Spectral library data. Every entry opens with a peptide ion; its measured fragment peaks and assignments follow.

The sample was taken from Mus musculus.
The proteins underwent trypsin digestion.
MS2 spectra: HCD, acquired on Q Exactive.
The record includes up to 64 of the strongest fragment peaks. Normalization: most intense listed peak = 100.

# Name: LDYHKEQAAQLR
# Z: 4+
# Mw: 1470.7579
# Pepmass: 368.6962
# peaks
101.071=22% = imm. Q
102.055=11% = imm. E
104.053=26%
110.072=61% = imm. H
112.087=11% = imm. R-17
116.071=10%
120.081=42%
129.102=42%
130.087=22%
136.076=51% = imm. Y
143.118=10%
147.113=29%
158.092=25% = y1-17
175.119=100% = y1
181.097=11%
183.113=12%
185.165=11%
187.144=27%
197.129=12%
201.123=14% = a2
221.103=55%
249.098=80%
251.102=54%
258.174=27%
271.177=15% = y2-17
288.203=71% = y2
309.203=14%
322.695=20%
327.076=20%
331.870=18%
332.693=20%
337.149=11%
348.166=18%
355.192=12%
356.675=10%
362.541=18%
379.237=80%
381.224=10%
399.235=58% = y3-17
414.188=22%
415.221=10% = y10^3+
416.154=10% = int. DYH
416.262=71% = y3
422.248=12%
422.700=19%
428.771=89%
436.262=13%
447.891=21%
449.707=24%
458.219=18%
459.265=10%
470.275=20% = y4-17
470.730=11%
472.272=14% = y8^2+
478.207=12%
486.227=12%
487.297=24% = y4
493.242=11% = b8^2+
532.287=11% = y9-17^2+
540.798=12% = y9^2+
541.308=15% = y5-17
558.334=10% = y5
664.379=17%
673.290=22%
Confidence: 0.99

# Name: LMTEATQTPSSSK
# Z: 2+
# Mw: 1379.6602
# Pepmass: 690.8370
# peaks
104.054=3% = imm. M
124.113=4%
129.103=10% = y1-18
130.086=5% = y1-17
140.071=4%
147.112=5% = y1
169.134=100%
185.092=5% = int. PS
201.087=3% = int. EA
203.102=23% = int. TE-28
205.101=4% = int. MT-28
213.087=8% = int. TE-18
215.086=4% = int. MT-18
216.135=4% = y2-18
217.137=95% = a2
228.105=3%
230.115=3% = int. TQ
231.098=37% = int. TE
233.095=9% = int. MT
234.144=12% = y2
245.132=47% = b2
284.124=5% = int. TEA-18
302.134=17% = int. TEA
321.177=8% = y3
328.170=11% = b3-18
344.127=4% = int. MTE-18
346.180=18% = b3
362.139=4% = int. MTE
385.171=5%
403.181=6% = int. TEAT
408.210=9% = y4
429.216=5%
433.177=4% = int. MTEA
439.201=4%
444.723=5% = y9-18^2+
457.210=5% = b4-18
475.223=3% = b4
487.253=6% = y5-18
505.261=95% = y5
528.250=4% = b5-18
531.239=4%
559.769=7% = y11-18^2+
588.298=5% = y6-18
606.309=34% = y6
616.282=4%
625.289=10% = y12-18^2+
626.404=7%
629.297=4% = b6-18
681.824=5%
716.363=3% = y7-18
717.338=9% = y7-17
734.363=16% = y7
800.403=4%
801.423=5%
817.401=6% = y8-18
835.415=46% = y8
888.437=9% = y9-18
906.453=57% = y9
938.387=4%
1017.465=7%
1035.494=24% = y10
1118.535=7% = y11-18
1119.524=6% = y11-17
1136.541=52% = y11
Confidence: 0.99

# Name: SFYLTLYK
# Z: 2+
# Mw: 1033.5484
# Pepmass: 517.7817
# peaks
110.072=1%
120.072=1%
120.081=19% = imm. F
129.102=8% = y1-18
130.086=4% = y1-17
136.076=26% = imm. Y
144.081=2%
147.113=7% = y1
162.091=6%
169.134=1%
173.128=1%
175.119=4%
177.102=1%
185.165=2%
187.144=2% = int. LT-28
197.128=2% = int. LT-18
199.180=6%
200.139=4%
207.113=100% = a2
213.088=1%
215.139=4% = int. LT
227.175=2%
228.134=1%
233.131=1%
233.165=1%
235.108=12% = b2
249.160=6% = int. YL-28
261.157=1%
277.155=5% = int. YL
283.144=3% = int. FY-28
292.165=2% = y2-18
310.176=17% = y2
310.212=4%
311.139=1% = int. FY
360.191=7% = int. YLT-18
366.210=1%
378.202=9% = int. YLT
398.170=2% = b3
402.290=1%
423.259=6% = y3
445.278=1%
463.291=2%
473.275=4%
491.286=2% = int. YLTL
496.244=1%
524.309=11% = y4
541.264=1%
619.381=2% = y5-18
626.353=1%
637.391=10% = y5
646.369=4%
773.475=2%
782.440=1% = y6-18
800.453=26% = y6
809.432=8%
922.517=1%
Confidence: 0.99

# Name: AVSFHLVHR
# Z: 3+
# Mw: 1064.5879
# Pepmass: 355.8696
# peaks
101.071=2%
110.072=19% = imm. H
120.081=25% = imm. F
128.107=4%
129.066=2%
129.102=13%
130.086=5%
136.076=7%
143.118=10% = a2
147.113=10%
171.113=2% = b2
171.149=4%
173.128=100%
175.119=22% = y1
177.091=2%
183.149=34%
185.165=2%
187.108=2%
197.128=4%
199.180=9%
201.123=12%
204.134=2%
207.112=4%
211.144=7%
218.122=3%
223.155=2%
227.175=5%
244.165=2%
249.184=11%
251.150=4%
256.165=7%
260.196=4%
274.645=4%
283.176=2%
285.010=3%
286.011=6%
289.156=7%
301.187=31%
312.177=9% = y2
326.169=3%
328.162=3%
331.198=7% = y5^2+
353.180=3%
372.166=2% = int. SFH
374.081=2%
377.194=2%
384.704=3%
411.245=8% = y3
433.230=6%
435.234=10%
448.249=2% = y7^2+
451.228=3%
456.290=3%
510.254=4%
511.324=5%
524.330=5% = y4
540.289=7%
548.283=2%
616.324=3%
638.291=2%
639.320=2%
655.315=29%
661.387=2% = y5
768.397=10%
Confidence: 0.99

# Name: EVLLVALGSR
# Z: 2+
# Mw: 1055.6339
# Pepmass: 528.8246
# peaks
101.072=3%
102.055=2% = a1
110.072=2%
112.087=2% = imm. R-17
120.081=14%
129.102=5%
130.066=4%
130.086=3%
136.076=6%
138.091=2%
143.118=4% = int. VA-28
147.113=4%
156.102=3%
158.092=4% = y1-17
165.102=2%
171.113=4% = int. VA
175.119=15% = y1
183.113=18%
183.149=2%
185.129=2% = int. AL
185.165=9% = int. VL-28
187.108=2%
187.144=5%
197.129=2%
199.181=18% = int. LL-28
201.123=78% = a2
211.108=13% = b2-18
213.160=8% = int. VL
220.252=2%
227.175=17% = int. LL
229.118=58% = b2
249.160=2%
262.151=4% = y2
284.197=4% = int. LVA
288.171=2%
296.197=5%
297.182=2%
299.174=2%
302.144=6% = y3-17
319.172=27% = y3
324.192=25% = b3-18
326.244=4% = int. VLL
342.202=32% = b3
387.270=2%
409.281=8%
414.235=2%
415.229=3% = y4-17
427.292=2% = a4
432.202=2%
432.256=25% = y4
437.277=13% = b4-18
441.269=2%
455.286=7% = b4
485.283=2% = y5-18
486.268=3% = y5-17
503.293=94% = y5
536.343=3% = b5-18
554.347=2%
585.346=2%
602.362=100% = y6
607.374=2%
644.409=3%
715.446=54% = y7
828.530=55% = y8
Confidence: 0.99

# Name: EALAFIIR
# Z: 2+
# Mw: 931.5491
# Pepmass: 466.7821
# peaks
102.055=6% = a1
110.071=3%
120.072=1%
120.081=21% = imm. F
129.102=3%
130.086=2%
143.118=1%
147.113=3%
155.081=20%
156.113=3%
157.133=15% = int. AL-28
158.092=3% = y1-17
173.092=35% = a2
175.119=36% = y1
183.076=20% = b2-18
183.149=3%
185.129=11% = int. AL
191.118=8% = int. AF-28
195.099=4%
199.180=6% = int. II-28
201.087=32% = b2
211.144=3%
219.113=5% = int. AF
227.175=3% = int. II
233.164=13% = int. FI-28
243.146=2%
244.166=2%
251.125=8%
261.159=6% = int. FI
262.140=2%
268.165=18%
271.176=13% = y2-17
274.681=3% = y4^2+
287.176=2%
288.203=27% = y2
294.140=2%
295.150=3%
296.160=41% = b3-18
309.204=3%
314.171=5% = b3
332.196=8% = int. LAF
335.730=1%
336.229=5%
339.202=7%
347.228=2%
367.197=17% = b4-18
384.260=4% = y3-17
401.287=49% = y3
422.215=1%
432.244=2%
445.278=2% = int. LAFI
495.797=1%
514.264=3% = b5-18
531.327=3% = y4-17
535.294=2%
545.326=1%
548.355=93% = y4
602.368=2% = y5-17
619.392=100% = y5
670.452=3%
671.450=5%
732.475=34% = y6
803.507=5% = y7
820.314=2%
Confidence: 0.99